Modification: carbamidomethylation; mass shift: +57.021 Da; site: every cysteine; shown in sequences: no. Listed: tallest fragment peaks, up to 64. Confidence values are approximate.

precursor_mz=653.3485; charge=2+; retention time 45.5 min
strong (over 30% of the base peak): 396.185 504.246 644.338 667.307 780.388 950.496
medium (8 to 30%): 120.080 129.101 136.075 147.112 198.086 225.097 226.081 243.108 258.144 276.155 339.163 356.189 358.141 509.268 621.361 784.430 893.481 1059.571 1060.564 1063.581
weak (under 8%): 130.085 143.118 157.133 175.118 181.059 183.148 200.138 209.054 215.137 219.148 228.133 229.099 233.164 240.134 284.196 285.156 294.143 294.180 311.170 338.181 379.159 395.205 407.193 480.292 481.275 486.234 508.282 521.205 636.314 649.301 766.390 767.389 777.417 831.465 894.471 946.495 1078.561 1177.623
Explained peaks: 147.112 = y1, 276.155 = y2, 407.193 = y3, 504.246 = y4, 667.307 = y5, 780.388 = y6, 893.481 = y7, 950.496 = y8, 1063.581 = y9, 1177.623 = y10, 243.108 = b2, 356.189 = b3, 129.101 = y1-H2O, 130.085 = y1-NH3, 258.144 = y2-H2O, 486.234 = y4-H2O, 649.301 = y5-H2O, 225.097 = b2-H2O, 226.081 = b2-NH3, 338.181 = b3-H2O, 339.163 = b3-NH3, 395.205 = b4-H2O, 396.185 = b4-NH3, 508.282 = b5-H2O, 509.268 = b5-NH3, 621.361 = b6-H2O, 784.430 = b7-H2O, 644.338 = precursor-H2O++, 200.138 = internal NL-CO, 228.133 = internal NL, 229.099 = internal PM, 284.196 = internal LGL, 285.156 = internal NLG, 358.141 = internal PME, 521.205 = internal YPME, 136.075 = Y immonium
Candidate sequences:
* QNLGLLYPMEK | high, 99%
PTMs: none | Chemical formula: C59H96N14O17S | Share of listed intensity explained: 78% | Backbone bonds with an ion: 10 of 10 | Neutral mass: 1304.682 Da

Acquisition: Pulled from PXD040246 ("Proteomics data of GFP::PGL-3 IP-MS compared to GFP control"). Material from Caenorhabditis elegans was analysed. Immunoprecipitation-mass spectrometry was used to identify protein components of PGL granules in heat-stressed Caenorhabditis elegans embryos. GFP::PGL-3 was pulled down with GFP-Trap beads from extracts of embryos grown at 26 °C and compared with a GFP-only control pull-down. Experimental condition: material: embryos; treatment: heat stress (26 °C); extract: GFP-Trap immunoprecipitation. The proteins underwent trypsin digestion. The spectra come from Orbitrap Exploris 480, and fragmentation was by HCD.